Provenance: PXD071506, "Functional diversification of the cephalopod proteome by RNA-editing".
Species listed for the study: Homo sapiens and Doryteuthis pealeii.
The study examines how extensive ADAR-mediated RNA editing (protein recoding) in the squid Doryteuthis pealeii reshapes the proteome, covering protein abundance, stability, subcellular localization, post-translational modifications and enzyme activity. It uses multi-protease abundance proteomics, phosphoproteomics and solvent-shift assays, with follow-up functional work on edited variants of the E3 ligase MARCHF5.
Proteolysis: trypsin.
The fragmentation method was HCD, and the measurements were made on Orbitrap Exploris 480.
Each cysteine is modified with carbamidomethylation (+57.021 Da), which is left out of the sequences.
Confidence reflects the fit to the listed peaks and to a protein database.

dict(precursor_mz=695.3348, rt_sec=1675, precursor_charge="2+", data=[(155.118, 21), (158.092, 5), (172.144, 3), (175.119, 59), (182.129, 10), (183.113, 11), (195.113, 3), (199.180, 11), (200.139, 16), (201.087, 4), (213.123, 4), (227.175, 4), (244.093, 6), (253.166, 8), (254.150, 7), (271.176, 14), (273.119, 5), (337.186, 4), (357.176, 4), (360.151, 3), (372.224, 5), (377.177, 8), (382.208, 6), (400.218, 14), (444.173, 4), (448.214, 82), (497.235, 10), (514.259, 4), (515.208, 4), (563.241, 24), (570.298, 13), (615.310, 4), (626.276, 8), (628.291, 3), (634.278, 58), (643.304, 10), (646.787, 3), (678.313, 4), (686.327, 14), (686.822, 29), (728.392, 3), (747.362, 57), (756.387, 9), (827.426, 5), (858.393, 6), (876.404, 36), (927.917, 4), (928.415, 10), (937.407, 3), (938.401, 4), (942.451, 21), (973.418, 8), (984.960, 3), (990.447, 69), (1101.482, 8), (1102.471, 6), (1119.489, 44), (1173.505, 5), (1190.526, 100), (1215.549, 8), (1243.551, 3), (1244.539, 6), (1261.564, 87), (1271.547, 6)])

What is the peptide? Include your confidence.
1. KAAENELADASDR 99%

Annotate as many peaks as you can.
* 175.119 = y1
* 377.177 = y3
* 448.214 = y4
* 563.241 = y5
* 634.278 = y6
* 747.362 = y7
* 876.404 = y8
* 990.447 = y9
* 1119.489 = y10
* 1190.526 = y11
* 1261.564 = y12
* 200.139 = b2
* 271.176 = b3
* 400.218 = b4
* 514.259 = b5
* 643.304 = b6
* 756.387 = b7
* 827.426 = b8
* 942.451 = b9
* 1215.549 = b12
* 158.092 = y1-NH3
* 273.119 = y2-NH3
* 360.151 = y3-NH3
* 858.393 = y8-H2O
* 973.418 = y9-NH3
* 1101.482 = y10-H2O
* 1102.471 = y10-NH3
* 1173.505 = y11-NH3
* 1243.551 = y12-H2O
* 1244.539 = y12-NH3
* 182.129 = b2-H2O
* 183.113 = b2-NH3
* 253.166 = b3-H2O
* 254.150 = b3-NH3
* 382.208 = b4-H2O
* 497.235 = b5-NH3
* 626.276 = b6-NH3
* 172.144 = a2
* 372.224 = a4
* 615.310 = a6
* 728.392 = a7
* 686.327 = prec-H2O++
* 686.822 = prec-NH3++
* 201.087 = int. AE
* 244.093 = int. EN
* 357.176 = int. NEL
* 444.173 = int. AENE